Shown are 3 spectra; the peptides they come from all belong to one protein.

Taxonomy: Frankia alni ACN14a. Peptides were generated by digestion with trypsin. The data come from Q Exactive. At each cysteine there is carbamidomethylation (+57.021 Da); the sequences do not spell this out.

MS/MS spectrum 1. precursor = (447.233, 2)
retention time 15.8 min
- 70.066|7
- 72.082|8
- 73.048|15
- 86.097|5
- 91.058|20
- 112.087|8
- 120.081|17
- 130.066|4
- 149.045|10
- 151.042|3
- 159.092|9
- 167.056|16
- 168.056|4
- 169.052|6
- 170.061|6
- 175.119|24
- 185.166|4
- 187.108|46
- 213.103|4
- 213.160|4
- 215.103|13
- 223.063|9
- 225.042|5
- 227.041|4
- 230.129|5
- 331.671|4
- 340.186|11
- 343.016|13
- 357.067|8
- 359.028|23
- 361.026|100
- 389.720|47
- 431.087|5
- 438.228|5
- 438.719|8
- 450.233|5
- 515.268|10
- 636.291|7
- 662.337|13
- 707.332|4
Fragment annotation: 175.119 = y1 +R | 340.186 = y5++ | 389.720 = y6++ +V | 215.103 = b2 +DV | 515.268 = y4-NH3 | 662.337 = y5-NH3 | 331.671 = y5-NH3++ | 187.108 = a2 | 438.228 = precursor-H2O++ | 438.719 = precursor-NH3++ | 72.082 = imm(V) | 112.087 = imm(R-NH3) | 120.081 = imm(F)
Rank 1: DVFNSRR [85%]; alternatively something else [15%]

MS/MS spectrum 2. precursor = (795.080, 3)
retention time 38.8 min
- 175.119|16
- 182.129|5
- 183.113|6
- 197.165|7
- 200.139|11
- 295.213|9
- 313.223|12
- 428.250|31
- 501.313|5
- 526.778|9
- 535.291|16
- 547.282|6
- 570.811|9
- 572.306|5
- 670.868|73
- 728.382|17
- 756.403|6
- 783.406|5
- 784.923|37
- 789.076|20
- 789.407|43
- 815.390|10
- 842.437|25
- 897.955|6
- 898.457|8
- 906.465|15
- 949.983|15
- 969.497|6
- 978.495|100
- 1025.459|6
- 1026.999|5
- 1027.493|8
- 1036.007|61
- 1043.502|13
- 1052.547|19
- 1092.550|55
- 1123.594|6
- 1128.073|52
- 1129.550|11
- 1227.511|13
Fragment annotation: 175.119 = y1 +R | 501.313 = y5 | 535.291 = y10++ | 570.811 = y11++ +A | 670.868 = y13++ +SL | 728.382 = y14++ +D | 784.923 = y15++ +I | 842.437 = y16++ +D | 906.465 = y17++ +Q | 949.983 = y18++ +S | 978.495 = y19++ +G | 1036.007 = y20++ +D | 1092.550 = y21++ +L | 1128.073 = y22++ +A | 200.139 = b2 +KA | 313.223 = b3 +L | 428.250 = b4 +D | 572.306 = b6 +GS | 815.390 = b8 +QD | 1043.502 = b10 +ID | 1052.547 = y10-NH3 | 526.778 = y10-NH3++ | 1123.594 = y11-NH3 | 897.955 = y17-NH3++ | 969.497 = y19-H2O++ | 1026.999 = y20-H2O++ | 1027.493 = y20-NH3++ | 182.129 = b2-H2O | 183.113 = b2-NH3 | 295.213 = b3-H2O | 789.076 = precursor-H2O+++ | 789.407 = precursor-NH3+++ | 898.457 = y17-NH3++ isotope
Rank 1: KALDGSQDIDSLAPGERELAAAR [99%]

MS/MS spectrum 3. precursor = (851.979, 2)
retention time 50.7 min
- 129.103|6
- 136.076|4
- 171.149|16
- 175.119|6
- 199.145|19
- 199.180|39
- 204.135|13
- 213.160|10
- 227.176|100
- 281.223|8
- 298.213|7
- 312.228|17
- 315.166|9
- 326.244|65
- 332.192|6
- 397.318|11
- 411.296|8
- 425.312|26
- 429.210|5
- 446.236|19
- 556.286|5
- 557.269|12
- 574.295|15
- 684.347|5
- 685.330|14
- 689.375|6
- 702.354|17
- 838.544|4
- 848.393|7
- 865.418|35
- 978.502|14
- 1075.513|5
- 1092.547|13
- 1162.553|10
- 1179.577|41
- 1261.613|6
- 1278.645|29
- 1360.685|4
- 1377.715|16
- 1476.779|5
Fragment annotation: 204.135 = y2 +GK | 332.192 = y3 +Q | 446.236 = y4 +N | 574.295 = y5 +Q | 702.354 = y6 +Q | 865.418 = y7 +Y | 978.502 = y8 +L | 1092.547 = y9 +N | 1179.577 = y10 +S | 1278.645 = y11 +V | 1377.715 = y12 +V | 1476.779 = y13 +V | 227.176 = b2 +LL | 326.244 = b3 +V | 425.312 = b4 +V | 838.544 = b8 | 129.103 = y1-H2O | 315.166 = y3-NH3 | 429.210 = y4-NH3 | 557.269 = y5-NH3 | 685.330 = y6-NH3 | 848.393 = y7-NH3 | 1075.513 = y9-NH3 | 1162.553 = y10-NH3 | 1261.613 = y11-NH3 | 1360.685 = y12-NH3 | 199.180 = a2 | 397.318 = a4 | 171.149 = internal VV-CO | 199.145 = internal VV | 213.160 = internal LV | 298.213 = internal VVV | 312.228 = internal LVV | 411.296 = internal LVVV | 136.076 = imm(Y)
Rank 1: LLVVVSNLYQQNQGK [99%]

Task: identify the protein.
Halogenase (FRAAL4634, Q0RGW0).

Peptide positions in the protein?
DVFNSRR (235-241), LLVVVSNLYQQNQGK (352-366), KALDGSQDIDSLAPGERELAAAR (443-465).

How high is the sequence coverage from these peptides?
45 of its 501 residues (9%).